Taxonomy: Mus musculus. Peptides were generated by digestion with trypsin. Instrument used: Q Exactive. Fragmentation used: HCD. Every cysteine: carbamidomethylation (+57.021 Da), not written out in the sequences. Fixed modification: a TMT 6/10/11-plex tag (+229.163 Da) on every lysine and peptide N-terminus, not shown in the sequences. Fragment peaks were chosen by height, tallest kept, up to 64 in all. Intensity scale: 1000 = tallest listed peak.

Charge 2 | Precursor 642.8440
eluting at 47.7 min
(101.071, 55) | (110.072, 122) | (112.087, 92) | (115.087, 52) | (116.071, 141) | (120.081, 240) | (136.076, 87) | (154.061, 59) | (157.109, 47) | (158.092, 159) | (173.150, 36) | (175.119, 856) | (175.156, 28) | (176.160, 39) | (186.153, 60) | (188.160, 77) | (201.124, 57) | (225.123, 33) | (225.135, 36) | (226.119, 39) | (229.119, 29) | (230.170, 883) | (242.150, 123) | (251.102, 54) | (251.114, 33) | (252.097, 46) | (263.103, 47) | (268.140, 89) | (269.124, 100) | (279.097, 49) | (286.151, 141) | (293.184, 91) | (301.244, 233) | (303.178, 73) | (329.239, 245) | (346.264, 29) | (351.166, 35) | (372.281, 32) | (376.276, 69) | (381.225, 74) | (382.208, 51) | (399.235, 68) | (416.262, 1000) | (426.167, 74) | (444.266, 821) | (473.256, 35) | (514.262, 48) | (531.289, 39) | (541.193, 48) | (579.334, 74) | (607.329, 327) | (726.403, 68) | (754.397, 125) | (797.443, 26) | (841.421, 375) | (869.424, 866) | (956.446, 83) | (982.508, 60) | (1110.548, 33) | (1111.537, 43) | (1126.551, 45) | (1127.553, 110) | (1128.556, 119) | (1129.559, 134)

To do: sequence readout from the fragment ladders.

The precursor ion (m/z 642.8440, charge 2+) has a neutral mass of 1283.673 Da.

y ions: C-terminus first, starting mass water plus a proton (19.018):
y1 175.119: +156.101 = R
y2 303.178: +128.059 = Q
y3 416.262: +113.084 = L/I
y4 531.289: +115.027 = D
y6 841.421: +310.132 = a gap, perhaps F + Y
y7 956.446: +115.025 = D
Between the last y ion and the whole peptide (MH+): 328.23 = V with the terminal +229.16

b ladder from the N-terminus, baseline proton = 1.007:
b1 329.239: +328.232 = V with the terminal +229.16
b2 444.266: +115.027 = D
b3 607.329: +163.063 = Y
b4 754.397: +147.068 = F
b5 869.424: +115.027 = D
b6 982.508: +113.084 = L/I
Beyond the last b ion, up to the whole peptide (MH+, less water): 284.16 = a gap, perhaps Q + R

With a calculated mass of 1283.671 Da, VDYFDLQR is the matched peptide. Telling L from I takes more than these masses.

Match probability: 99%
Annotation: 416.262 -> y3 | 230.170 -> intact tag | 869.424 -> b5 | 175.119 -> y1 | 444.266 -> b2 | 841.421 -> y6 | 607.329 -> b3 | 329.239 -> b1 | 120.081 -> immonium F | 301.244 -> a1 | 158.092 -> y1-NH3 | 286.151 -> y2-NH3 | 754.397 -> b4 | 242.150 -> internal LQ | 112.087 -> immonium R-NH3 | 136.076 -> immonium Y | 956.446 -> y7 | 426.167 -> internal DYF | 579.334 -> a3 | 303.178 -> y2 | 399.235 -> y3-NH3 | 726.403 -> a4 | 982.508 -> b6 | 201.124 -> internal DL-CO | 101.071 -> immonium Q | 251.102 -> internal DY-CO | 279.097 -> internal DY | 541.193 -> internal DYFD | 514.262 -> y4-NH3 | 157.109 -> y1-H2O | 263.103 -> internal FD | 531.289 -> y4 | 229.119 -> internal DL